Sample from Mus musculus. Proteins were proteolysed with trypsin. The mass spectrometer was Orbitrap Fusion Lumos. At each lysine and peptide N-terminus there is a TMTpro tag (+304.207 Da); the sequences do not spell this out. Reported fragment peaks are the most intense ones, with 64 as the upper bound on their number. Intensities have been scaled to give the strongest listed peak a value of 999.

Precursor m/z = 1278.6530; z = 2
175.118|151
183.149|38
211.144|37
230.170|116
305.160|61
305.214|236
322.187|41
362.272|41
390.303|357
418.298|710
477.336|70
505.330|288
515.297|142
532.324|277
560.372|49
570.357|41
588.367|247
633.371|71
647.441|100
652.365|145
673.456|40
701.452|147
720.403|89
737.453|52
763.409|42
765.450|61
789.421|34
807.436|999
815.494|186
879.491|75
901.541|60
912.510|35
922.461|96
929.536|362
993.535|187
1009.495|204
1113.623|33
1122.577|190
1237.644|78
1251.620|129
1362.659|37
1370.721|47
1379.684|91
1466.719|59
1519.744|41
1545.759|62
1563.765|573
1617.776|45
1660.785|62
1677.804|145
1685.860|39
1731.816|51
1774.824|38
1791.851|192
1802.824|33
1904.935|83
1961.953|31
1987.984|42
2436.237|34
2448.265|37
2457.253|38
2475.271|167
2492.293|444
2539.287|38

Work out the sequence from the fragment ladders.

The precursor appears at m/z 1278.6530 with charge 2+; its neutral mass is 2555.291 Da.

Starting from water plus a proton (19.018), the y series reads from the C-terminus:
y1 175.118: +156.100 = R
y2 322.187: +147.069 = F
y4 532.324: +210.137 = a gap that fits L/I + P (order open)
y5 633.371: +101.047 = T
y6 720.403: +87.032 = S
y7 807.436: +87.033 = S
y8 922.461: +115.025 = D
y9 1009.495: +87.034 = S
y10 1122.577: +113.082 = L/I
y11 1251.620: +129.043 = E
y12 1379.684: +128.064 = Q
y13 1466.719: +87.035 = S
y14 1563.765: +97.046 = P
y15 1677.804: +114.039 = N
y16 1791.851: +114.047 = N
y17 1904.935: +113.084 = L/I
End of the y ladder to MH+: 651.36 = residues not identified by this step

b-ion series, N-terminus onward, starting at 1.007 (a proton):
b1 418.298: +417.291 = L/I with the terminal +304.21
b2 505.330: +87.032 = S
b3 652.365: +147.035 = M(+15.99)
b4 765.450: +113.085 = L/I
b5 879.491: +114.041 = N
b6 993.535: +114.044 = N

These steps get as far as LSM[+15.9949]LNNPSQELSDSST[gap 210.137]FR, leaving the gaps open. Each L may be isoleucine.

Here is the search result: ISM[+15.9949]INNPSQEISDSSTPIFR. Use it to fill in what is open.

PI accounts for the 210.137 gap (calc. 210.137).
The whole peptide comes to 2555.286 Da, against 2555.291 measured.

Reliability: confident
Labelled peaks:
mz,ion
807.436,y7
418.298,b1
1563.765,y14
929.536,b6-CH4SO
390.303,a1
505.330,b2
532.324,y4
588.367,b3-CH4SO
305.214,cleaved tag
1009.495,y9
1791.851,y16
1122.577,y10
993.535,b6
815.494,b5-CH4SO
175.118,y1
701.452,b4-CH4SO
1677.804,y15
652.365,b3
515.297,y4-NH3
1251.620,y11
922.461,y8
1379.684,y12
720.403,y6
1904.935,y17
879.491,b5
633.371,y5
477.336,a2
1545.759,y14-H2O
1660.785,y15-NH3
305.160,y2-NH3
765.450,b4
1466.719,y13
737.453,a4
1370.721,b10-CH4SO
322.187,y2
1685.860,b13-CH4SO
1774.824,y16-NH3
183.149,int(PI-CO)
211.144,int(PI)
1362.659,y12-NH3
789.421,y7-H2O
1113.623,b8-CH4SO